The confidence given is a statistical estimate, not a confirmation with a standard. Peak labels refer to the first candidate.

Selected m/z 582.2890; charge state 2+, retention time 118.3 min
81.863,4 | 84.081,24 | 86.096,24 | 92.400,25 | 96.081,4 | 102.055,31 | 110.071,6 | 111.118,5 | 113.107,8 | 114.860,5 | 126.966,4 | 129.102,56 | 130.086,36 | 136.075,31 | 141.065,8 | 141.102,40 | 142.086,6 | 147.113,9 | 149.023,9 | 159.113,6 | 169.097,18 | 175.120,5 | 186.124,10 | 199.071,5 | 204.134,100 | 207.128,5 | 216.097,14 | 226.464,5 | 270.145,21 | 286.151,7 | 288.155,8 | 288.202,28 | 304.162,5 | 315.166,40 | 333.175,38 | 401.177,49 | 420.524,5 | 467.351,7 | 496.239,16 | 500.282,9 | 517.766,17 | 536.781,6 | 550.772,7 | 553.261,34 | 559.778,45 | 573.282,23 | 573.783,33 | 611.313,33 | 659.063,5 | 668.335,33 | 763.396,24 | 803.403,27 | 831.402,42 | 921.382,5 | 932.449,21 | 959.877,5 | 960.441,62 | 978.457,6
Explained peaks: y1 +K 147.11; y2 +E[+57.0215] 333.18; y3 +Y 496.24; y4 +G 553.26; y6 +PI 763.40; y8^2 +RD 517.77; b2 +ER 286.15; b3 +D 401.18; b5 +PI 611.31; b6 +G 668.34; b7 +Y 831.40; y1-H2O 129.10; y1-NH3 130.09; y2-H2O 315.17; a1 102.06; a7 803.40; prec-H2O^2 573.28; imm K-NH3 84.08; imm L/I 86.10; imm Y 136.08
ID: ERDPIGYE[+57.0215]K
Match probability: 0.50
Competing matches: ERDPIGYEK[+57.0215] (0.25); anything else (0.25)
Neutral mass: 1162.563 Da

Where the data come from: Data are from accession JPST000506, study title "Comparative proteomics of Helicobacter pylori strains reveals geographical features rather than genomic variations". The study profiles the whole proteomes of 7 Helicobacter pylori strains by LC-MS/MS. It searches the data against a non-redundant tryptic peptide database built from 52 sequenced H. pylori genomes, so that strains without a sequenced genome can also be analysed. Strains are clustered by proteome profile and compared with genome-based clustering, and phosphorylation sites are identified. Sample details: organism: Helicobacter pylori. Protease for the digest: trypsin.